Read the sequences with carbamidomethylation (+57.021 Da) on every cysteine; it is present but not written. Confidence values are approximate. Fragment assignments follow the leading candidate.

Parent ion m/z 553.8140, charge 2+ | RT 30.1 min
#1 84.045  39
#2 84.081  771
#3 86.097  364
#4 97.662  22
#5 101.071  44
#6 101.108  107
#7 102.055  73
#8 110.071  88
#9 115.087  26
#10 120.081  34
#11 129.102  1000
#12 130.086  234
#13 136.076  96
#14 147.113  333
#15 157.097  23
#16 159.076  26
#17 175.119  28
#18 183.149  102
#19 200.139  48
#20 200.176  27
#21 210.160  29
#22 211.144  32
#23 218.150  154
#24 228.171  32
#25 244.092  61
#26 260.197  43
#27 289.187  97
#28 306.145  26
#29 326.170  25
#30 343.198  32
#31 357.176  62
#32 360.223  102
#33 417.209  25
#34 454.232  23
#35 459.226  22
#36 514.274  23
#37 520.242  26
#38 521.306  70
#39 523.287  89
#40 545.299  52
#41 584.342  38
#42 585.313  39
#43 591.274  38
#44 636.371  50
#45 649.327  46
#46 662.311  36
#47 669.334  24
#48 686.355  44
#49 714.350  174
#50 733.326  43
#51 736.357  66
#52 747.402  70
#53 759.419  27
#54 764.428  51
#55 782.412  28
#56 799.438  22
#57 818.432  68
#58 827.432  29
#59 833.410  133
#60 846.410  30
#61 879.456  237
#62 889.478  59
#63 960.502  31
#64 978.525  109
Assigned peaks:
y1 +K: 147.113
y2 +A: 218.150
y3 +A: 289.187
y4 +A: 360.223
y5 +Y: 523.287
y6 +L: 636.371
y8 +NE: 879.456
y9 +V: 978.525
b2 +KV: 228.171
b5 +NEL: 584.342
b6 +Y: 747.402
b7 +A: 818.432
b8 +A: 889.478
y1-H2O: 129.102
y1-NH3: 130.086
y2-H2O: 200.139
y4-NH3: 343.198
b2-H2O: 210.160
b2-NH3: 211.144
b4-NH3: 454.232
a1: 101.108
a2: 200.176
prec-NH3²⁺: 545.299
internal-NE: 244.092
internal-YAA: 306.145
internal-NEL: 357.176
internal-NELY: 520.242
imm(E-H2O): 84.045
imm(K-NH3): 84.081
imm(L/I): 86.097
imm(E): 102.055
imm(Y): 136.076
Match: KVNELYAAAK (confidence 99%)
Calculated monoisotopic mass: 1105.6132 Da | Error: +0.3 ppm | Share of listed intensity explained: 76% | Peptide ends: one end was not made by the enzyme | Order taken from the database: N3-E4

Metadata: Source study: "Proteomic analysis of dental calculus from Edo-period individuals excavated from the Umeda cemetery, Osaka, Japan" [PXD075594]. Calculus (<10 mg) decalcified with EDTA (Tryps-IN protocol); EDTA supernatant and washed pellet fractions digested with trypsin and Lys-C, C18 StageTip cleanup; LC-MS/MS on Orbitrap Q Exactive Plus. Recorded for this sample: organism: Homo sapiens; material: dental calculus (archaeological). Digestion: trypsin. Which instrument and fragmentation? Q Exactive Plus and HCD.